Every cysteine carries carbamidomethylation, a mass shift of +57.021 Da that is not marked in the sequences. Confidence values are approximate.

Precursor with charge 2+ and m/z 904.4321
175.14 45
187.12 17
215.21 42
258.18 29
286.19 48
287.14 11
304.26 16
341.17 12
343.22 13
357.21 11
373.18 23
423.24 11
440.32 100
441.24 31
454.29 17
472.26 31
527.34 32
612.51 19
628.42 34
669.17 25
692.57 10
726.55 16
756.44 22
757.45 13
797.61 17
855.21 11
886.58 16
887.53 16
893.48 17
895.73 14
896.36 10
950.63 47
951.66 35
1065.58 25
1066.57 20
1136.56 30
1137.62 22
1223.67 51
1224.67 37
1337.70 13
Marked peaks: y1 (175.14), a2 (187.12), b2 (215.21), a3 (258.18), b3 (286.19), y3 (343.22), b4 (357.21), y4-NH3 (423.24), y4 (440.32), y4 iso1 (441.24), b5-H2O (454.29), b5 (472.26), y5 (527.34), y12^2 (612.51), y6 (628.42), y13^2 (669.17), y14^2 (726.55), y7 (756.44), y7 iso1 (757.45), y16^2 (797.61), y17^2 (855.21), y8 (893.48), parent-H2O^2 (895.73), y9 (950.63), y9 iso1 (951.66), y10 (1065.58), y10 iso1 (1066.57), y11 (1136.56), y11 iso1 (1137.62), y12 (1223.67), y12 iso1 (1224.67)
Possible sequences:
1) VDAADLSADGHQTSPPAR (prob. 0.99)
Chemical formula: C74H118N24O29 | Calculated monoisotopic mass: 1806.8497 Da | Matched intensity: 87% | Bond coverage: 16 of 17 | Species: Mycolicibacterium smegmatis | Precursor neutral mass: 1806.850 Da

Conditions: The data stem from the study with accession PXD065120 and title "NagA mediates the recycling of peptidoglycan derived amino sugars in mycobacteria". The sample material stems from Mycolicibacterium smegmatis. Sample conditions: material: whole cells; medium: Middlebrook 7H9; time: mid-exponential phase (OD600 0.8); genotype: wild type. The peptides come from proteins digested with trypsin. The mass spectrometer used for acquisition was Orbitrap Fusion. The fragment scans are low resolution (about ±0.5 m/z).